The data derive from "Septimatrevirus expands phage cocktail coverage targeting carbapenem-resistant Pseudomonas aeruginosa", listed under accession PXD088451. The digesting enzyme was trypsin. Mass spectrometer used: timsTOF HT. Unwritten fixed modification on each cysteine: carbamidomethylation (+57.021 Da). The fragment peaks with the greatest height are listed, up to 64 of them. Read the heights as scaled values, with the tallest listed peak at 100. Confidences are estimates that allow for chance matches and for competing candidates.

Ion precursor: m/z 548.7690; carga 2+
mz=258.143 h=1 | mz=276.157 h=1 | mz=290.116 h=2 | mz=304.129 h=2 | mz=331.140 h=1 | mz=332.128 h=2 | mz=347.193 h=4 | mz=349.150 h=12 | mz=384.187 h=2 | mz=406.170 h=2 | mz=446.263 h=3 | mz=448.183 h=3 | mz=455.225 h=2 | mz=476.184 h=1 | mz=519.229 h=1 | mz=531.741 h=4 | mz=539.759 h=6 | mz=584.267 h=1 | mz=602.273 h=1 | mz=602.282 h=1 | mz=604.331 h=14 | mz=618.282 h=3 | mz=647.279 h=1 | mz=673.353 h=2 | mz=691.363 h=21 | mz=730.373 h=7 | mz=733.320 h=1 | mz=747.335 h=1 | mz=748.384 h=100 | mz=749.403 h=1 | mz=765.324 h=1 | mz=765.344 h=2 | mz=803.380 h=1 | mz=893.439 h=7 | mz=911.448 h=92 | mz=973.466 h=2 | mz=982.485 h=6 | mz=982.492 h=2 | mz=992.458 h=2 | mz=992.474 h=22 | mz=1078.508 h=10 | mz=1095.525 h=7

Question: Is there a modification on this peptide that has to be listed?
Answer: No modification to report.

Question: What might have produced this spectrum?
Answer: NAYGSGTVAEK
Probability correct: 0.99
Competing matches: none

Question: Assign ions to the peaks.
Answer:
y8: 748.38
y9: 911.45
y7: 691.36
y6: 604.33
b3: 349.15
y9-H2O: 893.44
y8-H2O: 730.37
precursor-H2O++: 539.76
y10: 982.49
y3: 347.19
y4: 446.26
b3-NH3: 332.13
b4: 406.17
y7-H2O: 673.35
y2-H2O: 258.14
b3-H2O: 331.14
y2: 276.16
b8-NH3: 733.32

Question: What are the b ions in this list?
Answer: b3 and b4.